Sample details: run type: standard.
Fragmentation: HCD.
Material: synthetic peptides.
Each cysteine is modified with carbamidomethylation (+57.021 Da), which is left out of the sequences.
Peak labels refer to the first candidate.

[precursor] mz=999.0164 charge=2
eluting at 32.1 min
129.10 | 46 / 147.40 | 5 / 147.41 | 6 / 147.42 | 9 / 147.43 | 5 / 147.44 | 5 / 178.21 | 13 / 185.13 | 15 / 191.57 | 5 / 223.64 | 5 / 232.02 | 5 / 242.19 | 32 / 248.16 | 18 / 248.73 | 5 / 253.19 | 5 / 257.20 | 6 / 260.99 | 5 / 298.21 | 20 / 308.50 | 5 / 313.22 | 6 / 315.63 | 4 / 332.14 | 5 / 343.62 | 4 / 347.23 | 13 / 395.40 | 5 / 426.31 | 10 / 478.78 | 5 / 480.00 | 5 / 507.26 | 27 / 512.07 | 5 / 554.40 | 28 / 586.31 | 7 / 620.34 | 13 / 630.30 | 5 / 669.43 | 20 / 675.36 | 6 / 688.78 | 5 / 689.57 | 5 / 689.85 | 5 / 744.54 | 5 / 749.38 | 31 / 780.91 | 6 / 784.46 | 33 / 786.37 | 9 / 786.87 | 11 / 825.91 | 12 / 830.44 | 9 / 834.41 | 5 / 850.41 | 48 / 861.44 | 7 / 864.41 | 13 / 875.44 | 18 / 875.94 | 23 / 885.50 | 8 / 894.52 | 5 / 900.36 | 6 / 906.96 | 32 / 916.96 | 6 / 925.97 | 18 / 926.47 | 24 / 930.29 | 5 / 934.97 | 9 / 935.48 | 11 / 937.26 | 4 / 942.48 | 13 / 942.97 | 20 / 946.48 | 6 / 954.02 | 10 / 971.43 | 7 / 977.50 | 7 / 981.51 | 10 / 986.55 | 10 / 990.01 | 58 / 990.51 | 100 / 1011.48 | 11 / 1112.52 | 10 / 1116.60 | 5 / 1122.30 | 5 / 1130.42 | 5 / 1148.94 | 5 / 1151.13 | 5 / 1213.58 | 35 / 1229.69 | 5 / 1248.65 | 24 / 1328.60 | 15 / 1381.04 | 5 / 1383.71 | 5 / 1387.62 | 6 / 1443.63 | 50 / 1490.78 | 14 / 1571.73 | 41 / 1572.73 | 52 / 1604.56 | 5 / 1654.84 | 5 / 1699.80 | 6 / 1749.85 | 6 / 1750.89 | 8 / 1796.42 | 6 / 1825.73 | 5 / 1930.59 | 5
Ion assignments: y2 = 248.16 | y3 = 347.23 | y4 = 507.26 | y5 = 620.34 | y6 = 749.38 | y7 = 864.41 | y8 = 1011.48 | y9 = 1112.52 | y10 = 1213.58 | y11 = 1328.60 | y12 = 1443.63 | y13 = 1571.73 | y13++ = 786.37 | y14 = 1699.80 | y14++ = 850.41 | y15++ = 906.96 | y16++ = 942.48 | b2 = 185.13 | b3 = 298.21 | b4 = 426.31 | b5 = 554.40 | b6 = 669.43 | b7 = 784.46 | b8 = 885.50 | b9 = 986.55 | b11 = 1248.65 | b13 = 1490.78 | b14++ = 825.91 | b15++ = 875.44 | b16++ = 925.97 | y1-H2O = 129.10 | b10-NH3 = 1116.60 | b16-H2O++ = 916.96 | parent-H2O++ = 990.01 | parent-NH3++ = 990.51 | int(LK) = 242.19 | int(KK) = 257.20 | int(ALK) = 313.22 | y13++ 13C = 786.87 | b15++ 13C = 875.94 | b16++ 13C = 926.47 | y13 13C = 1572.73
Interpretation: IALKKDDTTFDEICVTK
Confidence: 99%
Alternative assignments: none close
Mods: only the fixed ones
Calculated mass: 1996.0187 Da
Mass error: -0.2 ppm
Matched intensity: 73%
Backbone bonds with an ion: 16 of 16
Observed mass: 1996.018 Da
Order not fixed by the main ion series: none